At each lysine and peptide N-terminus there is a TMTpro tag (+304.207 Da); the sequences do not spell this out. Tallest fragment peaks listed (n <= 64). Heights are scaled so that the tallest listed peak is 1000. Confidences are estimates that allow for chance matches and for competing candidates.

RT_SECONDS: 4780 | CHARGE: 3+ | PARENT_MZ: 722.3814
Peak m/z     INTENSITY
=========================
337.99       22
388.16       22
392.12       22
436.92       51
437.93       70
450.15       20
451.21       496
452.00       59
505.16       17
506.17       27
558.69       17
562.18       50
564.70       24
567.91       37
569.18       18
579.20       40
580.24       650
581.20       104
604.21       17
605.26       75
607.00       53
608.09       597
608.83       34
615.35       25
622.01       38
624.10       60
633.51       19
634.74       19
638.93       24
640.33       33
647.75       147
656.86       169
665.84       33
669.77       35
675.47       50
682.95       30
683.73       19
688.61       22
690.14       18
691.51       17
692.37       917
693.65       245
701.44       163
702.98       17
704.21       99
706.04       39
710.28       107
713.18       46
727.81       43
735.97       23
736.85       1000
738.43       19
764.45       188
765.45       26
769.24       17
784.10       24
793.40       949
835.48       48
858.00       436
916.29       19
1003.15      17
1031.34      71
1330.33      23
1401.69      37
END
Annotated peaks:
y1: 451.21
y2: 580.24
y3: 693.65
y4: 764.45
y5: 835.48
y8++: 567.91
b3: 640.33
b6: 1031.34
b7++: 564.70
b8++: 615.35
b9++: 665.84
b10: 1401.69
b10++: 701.44
b11++: 736.85
b12++: 793.40
b13++: 858.00
y3-H2O: 675.47
b9-H2O++: 656.86
b10-H2O++: 692.37
b11-H2O++: 727.81
y2 M+1: 581.20
y4 M+1: 765.45
ID: TYAEM(ox)DPTTAALEK [0.99]
Modified residues: oxidation on M5; Elemental formula: C82[13C]14H155N17[15N]4O32S; Theoretical neutral mass: 2164.1219 Da; Error: +0.2 ppm; Cleavages seen: 9 of 13; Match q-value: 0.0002; Source protein: Histone acetyltransferase KAT8 (KAT8, Q9H7Z6); Protein positions: 155-168; Protein's organism: Homo sapiens; Measured neutral mass: 2164.122 Da; Order taken from the database: T1-A3, E4-D6

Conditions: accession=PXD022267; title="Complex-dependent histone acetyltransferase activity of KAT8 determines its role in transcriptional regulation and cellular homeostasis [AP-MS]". The sample under study is from Homo sapiens. Experimental condition: strain: THP-1; material: cells, anti-FLAG immunoprecipitate; treatment: anti-FLAG pull-down; mixed bait: parental, FLAG-KANSL2, FLAG-KANSL3, FLAG-KAT8. The proteins underwent trypsin digestion. Instrument: Orbitrap Fusion Lumos (fragmentation by CID). Expect fragment mass errors of up to 0.5 m/z.